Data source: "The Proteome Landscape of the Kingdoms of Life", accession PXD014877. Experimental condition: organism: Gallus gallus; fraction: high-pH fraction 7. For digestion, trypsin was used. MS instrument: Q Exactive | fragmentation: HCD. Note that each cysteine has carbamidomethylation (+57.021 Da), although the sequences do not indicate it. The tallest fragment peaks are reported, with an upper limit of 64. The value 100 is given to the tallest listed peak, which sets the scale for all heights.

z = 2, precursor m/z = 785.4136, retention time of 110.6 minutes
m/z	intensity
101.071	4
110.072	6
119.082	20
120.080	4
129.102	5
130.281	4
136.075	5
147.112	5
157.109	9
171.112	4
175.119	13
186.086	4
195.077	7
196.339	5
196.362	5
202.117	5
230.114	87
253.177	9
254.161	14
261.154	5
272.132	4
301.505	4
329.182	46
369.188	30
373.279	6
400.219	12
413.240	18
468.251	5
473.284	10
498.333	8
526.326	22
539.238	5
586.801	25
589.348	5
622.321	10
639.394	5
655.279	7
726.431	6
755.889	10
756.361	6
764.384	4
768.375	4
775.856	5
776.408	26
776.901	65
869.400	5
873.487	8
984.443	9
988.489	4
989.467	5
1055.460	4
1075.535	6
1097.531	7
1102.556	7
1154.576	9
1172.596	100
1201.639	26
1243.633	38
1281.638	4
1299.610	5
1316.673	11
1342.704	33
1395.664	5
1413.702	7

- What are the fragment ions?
  175.119 [y1 +R], 473.284 [y4 +ALN], 989.467 [y9], 1102.556 [y10 +I], 1201.639 [y11 +V], 1316.673 [y12 +D], 1413.702 [y13 +P], 254.161 [b2 +RP], 369.188 [b3 +D], 468.251 [b4 +V], 1097.531 [b10], 1281.638 [b12 +AL], 157.109 [y1-H2O], 272.132 [y2-NH3], 776.408 [precursor-H2O(2+)], 776.901 [precursor-NH3(2+)]

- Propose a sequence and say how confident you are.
  * RPDVIGVACEALNR 0.99

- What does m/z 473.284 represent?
  The peak at m/z 473.284 is y4: the last 4 residues (ALNR), charge 1+.